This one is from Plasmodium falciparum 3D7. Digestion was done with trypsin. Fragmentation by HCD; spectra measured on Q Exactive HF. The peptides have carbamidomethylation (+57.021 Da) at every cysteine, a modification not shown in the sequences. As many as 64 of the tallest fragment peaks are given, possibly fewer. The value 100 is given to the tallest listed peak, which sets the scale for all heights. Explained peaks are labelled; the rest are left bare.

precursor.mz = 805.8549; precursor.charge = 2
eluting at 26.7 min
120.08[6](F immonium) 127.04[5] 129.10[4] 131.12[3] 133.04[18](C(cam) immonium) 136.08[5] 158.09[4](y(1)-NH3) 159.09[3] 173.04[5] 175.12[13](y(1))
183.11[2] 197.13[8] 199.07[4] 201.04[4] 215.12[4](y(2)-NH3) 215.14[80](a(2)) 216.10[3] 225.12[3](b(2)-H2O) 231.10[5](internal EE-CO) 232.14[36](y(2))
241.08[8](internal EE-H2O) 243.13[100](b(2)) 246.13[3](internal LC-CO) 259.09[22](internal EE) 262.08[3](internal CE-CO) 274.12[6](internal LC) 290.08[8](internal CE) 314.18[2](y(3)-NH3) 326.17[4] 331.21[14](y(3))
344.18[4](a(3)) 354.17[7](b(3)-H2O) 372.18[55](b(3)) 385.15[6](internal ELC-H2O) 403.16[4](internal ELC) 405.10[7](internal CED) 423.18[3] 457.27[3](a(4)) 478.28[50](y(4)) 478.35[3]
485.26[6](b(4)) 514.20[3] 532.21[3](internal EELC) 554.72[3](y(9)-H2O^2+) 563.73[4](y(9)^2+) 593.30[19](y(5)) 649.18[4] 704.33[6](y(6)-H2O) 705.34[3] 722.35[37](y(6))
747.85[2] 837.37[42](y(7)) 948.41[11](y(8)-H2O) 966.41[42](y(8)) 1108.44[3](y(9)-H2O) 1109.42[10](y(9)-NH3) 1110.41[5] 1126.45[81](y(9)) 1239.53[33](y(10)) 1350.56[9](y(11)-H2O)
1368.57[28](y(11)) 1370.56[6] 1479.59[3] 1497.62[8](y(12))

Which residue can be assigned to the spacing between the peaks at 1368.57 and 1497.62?
Gap: 129.05 | Match: glutamate (E) | Residue mass: 129.04

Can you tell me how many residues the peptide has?
13 residues in total.

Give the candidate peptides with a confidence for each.
IEELCEDEDFVGR - very strong, 99%

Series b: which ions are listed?
b2, b3 and b4.

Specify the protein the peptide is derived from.
26S proteasome regulatory subunit RPN2, putative (PF3D7_1466300, Q8IKH3), residues 56 to 68.

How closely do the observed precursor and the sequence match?
Taking 805.8538 as the calculated m/z, the error equals +1.4 ppm.

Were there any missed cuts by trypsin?
No missed cleavages.